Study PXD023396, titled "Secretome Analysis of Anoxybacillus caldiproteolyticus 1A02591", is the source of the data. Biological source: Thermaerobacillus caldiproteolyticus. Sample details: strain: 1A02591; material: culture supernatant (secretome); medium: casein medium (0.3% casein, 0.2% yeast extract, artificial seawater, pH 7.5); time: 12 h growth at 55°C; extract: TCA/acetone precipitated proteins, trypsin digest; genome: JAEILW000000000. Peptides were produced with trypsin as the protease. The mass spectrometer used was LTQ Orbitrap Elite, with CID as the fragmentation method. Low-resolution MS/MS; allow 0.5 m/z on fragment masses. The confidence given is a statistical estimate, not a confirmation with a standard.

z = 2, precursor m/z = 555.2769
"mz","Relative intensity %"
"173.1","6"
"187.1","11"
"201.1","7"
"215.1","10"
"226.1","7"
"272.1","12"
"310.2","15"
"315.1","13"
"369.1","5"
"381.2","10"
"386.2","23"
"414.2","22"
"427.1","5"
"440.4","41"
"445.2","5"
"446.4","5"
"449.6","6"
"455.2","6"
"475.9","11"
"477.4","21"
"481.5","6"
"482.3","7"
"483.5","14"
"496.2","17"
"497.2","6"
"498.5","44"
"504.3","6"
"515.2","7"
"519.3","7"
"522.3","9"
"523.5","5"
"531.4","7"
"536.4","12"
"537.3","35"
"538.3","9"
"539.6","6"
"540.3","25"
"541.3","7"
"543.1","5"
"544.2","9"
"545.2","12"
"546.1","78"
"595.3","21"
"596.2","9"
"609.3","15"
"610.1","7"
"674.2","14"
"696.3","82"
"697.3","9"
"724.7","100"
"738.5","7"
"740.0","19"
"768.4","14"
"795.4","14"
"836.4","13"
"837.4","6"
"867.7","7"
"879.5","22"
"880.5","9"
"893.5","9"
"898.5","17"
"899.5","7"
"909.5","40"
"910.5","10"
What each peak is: 173.1 (a2); 201.1 (b2); 315.1 (b3); 381.2 (y3); 386.2 (a4); 414.2 (b4); 455.2 (y8 2+); 496.2 (y4); 515.2 (b5); 546.1 (prec-H2O 2+); 595.3 (y5); 596.2 (y5 M+1); 696.3 (y6); 697.3 (y6 M+1); 795.4 (y7); 909.5 (y8); 910.5 (y8 M+1)
Best match: AENVTVDFSK
Probability correct: 0.99
Mods: none | Precursor mass error: -0.7 ppm | Cleavages seen: 6 of 9 | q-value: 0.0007 | Species: Thermaerobacillus caldiproteolyticus | Precursor neutral mass: 1108.539 Da | Residues the ladder does not order: A1-E2, F8-K10